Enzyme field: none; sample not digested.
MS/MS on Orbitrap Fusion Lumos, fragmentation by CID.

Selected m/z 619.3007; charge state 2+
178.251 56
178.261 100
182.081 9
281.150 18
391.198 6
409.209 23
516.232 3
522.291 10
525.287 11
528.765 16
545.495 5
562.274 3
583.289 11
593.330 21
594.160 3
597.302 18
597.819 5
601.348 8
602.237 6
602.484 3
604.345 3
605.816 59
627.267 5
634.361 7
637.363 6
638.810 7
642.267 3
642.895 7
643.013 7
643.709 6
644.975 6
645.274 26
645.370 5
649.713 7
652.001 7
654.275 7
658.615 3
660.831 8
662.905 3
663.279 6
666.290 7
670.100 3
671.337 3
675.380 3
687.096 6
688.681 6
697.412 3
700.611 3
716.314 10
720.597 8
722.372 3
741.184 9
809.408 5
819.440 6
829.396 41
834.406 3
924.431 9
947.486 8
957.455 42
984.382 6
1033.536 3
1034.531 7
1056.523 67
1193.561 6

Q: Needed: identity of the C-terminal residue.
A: Residue: tyrosine (Y).

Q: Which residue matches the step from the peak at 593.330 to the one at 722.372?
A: Measured gap 129.042 versus residue mass 129.043: a match to glutamate (E).

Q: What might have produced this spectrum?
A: DVVDSEALQVY, 99%

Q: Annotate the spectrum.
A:
y1 182.081
y2 281.150
y3-H2O 391.198
y3 409.209
b5 516.232
y4 522.291
y5 593.330
b6-H2O 627.267
b6 645.274
b7 716.314
y6 722.372
y7 809.408
b8 829.396
y8 924.431
b9 957.455
b10 1056.523

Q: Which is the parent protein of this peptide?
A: Vigilin (HDLBP, Q00341), residues 1200 to 1210.